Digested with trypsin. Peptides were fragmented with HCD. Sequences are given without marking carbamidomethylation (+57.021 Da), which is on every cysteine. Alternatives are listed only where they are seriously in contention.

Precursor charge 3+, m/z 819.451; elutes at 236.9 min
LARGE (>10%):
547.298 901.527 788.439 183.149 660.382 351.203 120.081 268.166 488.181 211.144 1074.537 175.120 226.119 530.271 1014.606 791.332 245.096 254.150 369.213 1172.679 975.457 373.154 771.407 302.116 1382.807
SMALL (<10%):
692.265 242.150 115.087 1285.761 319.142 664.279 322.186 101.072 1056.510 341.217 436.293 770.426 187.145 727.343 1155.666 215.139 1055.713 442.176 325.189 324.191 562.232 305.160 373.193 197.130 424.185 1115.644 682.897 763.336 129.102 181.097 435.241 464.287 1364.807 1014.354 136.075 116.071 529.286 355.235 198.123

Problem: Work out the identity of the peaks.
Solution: 175.120 -> y1; 322.186 -> y2; 547.298 -> y4; 660.382 -> y5; 788.439 -> y6; 901.527 -> y7; 1014.606 -> y8; 1115.644 -> y9; 1172.679 -> y10; 1285.761 -> y11; 1382.807 -> y12; 975.457 -> b10; 1074.537 -> b11; 305.160 -> y2-NH3; 529.286 -> y4-H2O; 530.271 -> y4-NH3; 771.407 -> y6-NH3; 1155.666 -> y10-NH3; 1364.807 -> y12-H2O; 682.897 -> y12-H2O^2; 464.287 -> b5-CH4SO; 1056.510 -> b11-H2O; 183.149 -> internal-LP-CO; 187.145 -> internal-TL-CO; 197.130 -> internal-VP; 198.123 -> internal-PQ-CO; 211.144 -> internal-LP; 215.139 -> internal-TL; 226.119 -> internal-PQ; 242.150 -> internal-LQ; 245.096 -> internal-PM(ox); 268.166 -> internal-GLP; 302.116 -> internal-PM(ox)G; 355.235 -> internal-LLQ; 369.213 -> internal-PLGT; 373.154 -> internal-PM(ox)GA; 488.181 -> internal-PM(ox)GAD; 101.072 -> Imm-Q; 120.081 -> Imm-F

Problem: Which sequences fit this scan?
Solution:
#1 LGLPM(ox)GADGFVPLGTLLQLPQFR, firm

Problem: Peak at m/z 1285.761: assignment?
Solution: Peak at m/z 1285.761, assigned y11: the last 11 residues (LGTLLQLPQFR), charge 1+.

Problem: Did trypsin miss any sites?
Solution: Missed cleavages: none.